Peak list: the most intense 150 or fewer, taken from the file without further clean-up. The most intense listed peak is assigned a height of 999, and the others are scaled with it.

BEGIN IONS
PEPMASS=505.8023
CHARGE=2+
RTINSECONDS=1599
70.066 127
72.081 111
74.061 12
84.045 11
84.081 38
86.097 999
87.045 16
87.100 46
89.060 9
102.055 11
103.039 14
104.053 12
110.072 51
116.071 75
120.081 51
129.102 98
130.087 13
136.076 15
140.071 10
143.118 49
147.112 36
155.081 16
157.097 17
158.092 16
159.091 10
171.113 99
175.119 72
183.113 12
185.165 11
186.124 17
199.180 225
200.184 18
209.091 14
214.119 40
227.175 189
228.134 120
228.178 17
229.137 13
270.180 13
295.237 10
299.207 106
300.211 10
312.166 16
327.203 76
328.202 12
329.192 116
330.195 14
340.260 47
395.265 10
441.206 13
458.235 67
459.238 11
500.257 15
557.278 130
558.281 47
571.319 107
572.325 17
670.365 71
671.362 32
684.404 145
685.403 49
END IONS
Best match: IGGVLIEGPR [firm]
PTMs: none | Precursor mass error: -2.0 ppm | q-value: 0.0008 | Neutral mass: 1009.590 Da
Fragment matches: 175.119 = y(1), 329.192 = y(3), 458.235 = y(4), 571.319 = y(5), 684.404 = y(6), 171.113 = b(2), 228.134 = b(3), 327.203 = b(4), 158.092 = y(1)-NH3, 312.166 = y(3)-NH3, 441.206 = y(4)-NH3, 143.118 = a(2), 299.207 = a(4), 129.102 = internal-GV-CO, 155.081 = internal-GP, 157.097 = internal-GV, 199.180 = internal-LI-CO, 214.119 = internal-GGV, 227.175 = internal-LI, 270.180 = internal-GVL, 70.066 = immonium P, 72.081 = immonium V, 84.045 = immonium E-H2O, 86.097 = immonium L/I, 102.055 = immonium E, 87.100 = immonium L/I iso1, 200.184 = internal-LI-CO iso1, 228.178 = internal-LI iso1, 229.137 = b(3) iso1, 300.211 = a(4) iso1, 330.195 = y(3) iso1, 459.238 = y(4) iso1, 572.325 = y(5) iso1, 685.403 = y(6) iso1

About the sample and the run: Proteolytic enzyme: trypsin. Which instrument? Q Exactive.